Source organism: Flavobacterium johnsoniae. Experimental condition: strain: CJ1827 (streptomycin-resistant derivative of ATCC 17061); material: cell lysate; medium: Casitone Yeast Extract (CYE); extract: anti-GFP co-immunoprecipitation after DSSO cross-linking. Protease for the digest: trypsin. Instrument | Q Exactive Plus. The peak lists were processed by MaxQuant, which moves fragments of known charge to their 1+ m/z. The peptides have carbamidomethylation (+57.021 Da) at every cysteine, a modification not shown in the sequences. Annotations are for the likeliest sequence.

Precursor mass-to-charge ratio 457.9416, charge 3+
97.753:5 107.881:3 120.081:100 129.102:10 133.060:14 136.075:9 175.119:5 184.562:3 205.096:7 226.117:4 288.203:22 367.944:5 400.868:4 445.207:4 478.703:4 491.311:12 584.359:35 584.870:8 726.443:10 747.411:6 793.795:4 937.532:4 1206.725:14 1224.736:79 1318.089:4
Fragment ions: {"120.081": "immonium F", "175.119": "y(1)", "205.096": "b(2)", "288.203": "y(2)", "491.311": "y(8)++", "584.359": "y(10)++", "726.443": "y(6)", "1206.725": "y(11)-H2O", "1224.736": "y(11)"}
Candidate: FGSVVRPVLELR (confidence 0.99)
Mods: none
Molecular formula: C63H106N18O16
Mass error: -0.3 ppm
Matched intensity: 76%
Cleavages seen: 6 of 11
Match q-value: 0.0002
Taxon: Flavobacterium johnsoniae